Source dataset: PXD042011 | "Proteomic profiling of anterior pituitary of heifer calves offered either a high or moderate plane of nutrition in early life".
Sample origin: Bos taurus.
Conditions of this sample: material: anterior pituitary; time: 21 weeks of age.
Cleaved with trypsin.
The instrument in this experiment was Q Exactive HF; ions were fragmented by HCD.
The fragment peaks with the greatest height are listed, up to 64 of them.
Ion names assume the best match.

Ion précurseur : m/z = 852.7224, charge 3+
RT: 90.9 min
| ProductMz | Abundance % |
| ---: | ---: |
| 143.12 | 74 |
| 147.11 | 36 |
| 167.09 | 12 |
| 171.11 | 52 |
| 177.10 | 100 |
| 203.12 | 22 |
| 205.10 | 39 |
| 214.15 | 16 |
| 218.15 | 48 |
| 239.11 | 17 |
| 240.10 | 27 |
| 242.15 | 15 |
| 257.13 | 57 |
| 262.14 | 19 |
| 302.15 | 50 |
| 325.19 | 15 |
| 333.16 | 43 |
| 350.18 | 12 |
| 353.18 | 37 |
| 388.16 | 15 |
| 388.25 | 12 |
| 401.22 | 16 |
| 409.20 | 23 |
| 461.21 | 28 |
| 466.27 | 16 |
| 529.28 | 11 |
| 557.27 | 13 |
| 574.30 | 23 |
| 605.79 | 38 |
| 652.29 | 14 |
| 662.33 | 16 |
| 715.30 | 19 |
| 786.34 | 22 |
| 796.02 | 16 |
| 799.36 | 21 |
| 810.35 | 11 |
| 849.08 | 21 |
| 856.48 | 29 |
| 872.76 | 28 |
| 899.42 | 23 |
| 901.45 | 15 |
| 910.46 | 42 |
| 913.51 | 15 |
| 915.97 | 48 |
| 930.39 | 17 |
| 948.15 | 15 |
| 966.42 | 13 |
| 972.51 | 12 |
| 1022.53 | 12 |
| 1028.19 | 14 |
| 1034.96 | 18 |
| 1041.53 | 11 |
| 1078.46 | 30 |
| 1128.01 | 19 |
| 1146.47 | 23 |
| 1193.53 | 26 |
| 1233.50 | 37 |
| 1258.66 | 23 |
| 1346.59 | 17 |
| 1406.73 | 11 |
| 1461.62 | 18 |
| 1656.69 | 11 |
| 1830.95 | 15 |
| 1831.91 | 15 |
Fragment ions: 147.11 = y1 | 262.14 = y2 | 409.20 = y3 | 652.29 = y5 | 799.36 = y6 | 930.39 = y7 | 1146.47 = y9 | 1233.50 = y10 | 1346.59 = y11 | 1461.62 = y12 | 966.42 = y15++ | 1034.96 = y16++ | 1078.46 = y17++ | 1128.01 = y18++ | 1193.53 = y19++ | 796.02 = y19+++ | 171.11 = b2 | 302.15 = b3 | 401.22 = b4 | 901.45 = b8 | 605.79 = b10++ | 662.33 = b11++ | 143.12 = a2 | 388.16 = int SHY
Sequence: AVMVSHYIH(cam)DLSSEMFNEFDK (highly likely, 85%)
Molecular formula: C113H166N28O36S2; Theoretical neutral mass: 2555.1461 Da; Error: -0.3 ppm; Explained intensity: 39%; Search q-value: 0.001; Observed mass: 2555.145 Da; Order not shown by the fragments: A1-V2, Y7-I8, S13-E14, N17-E18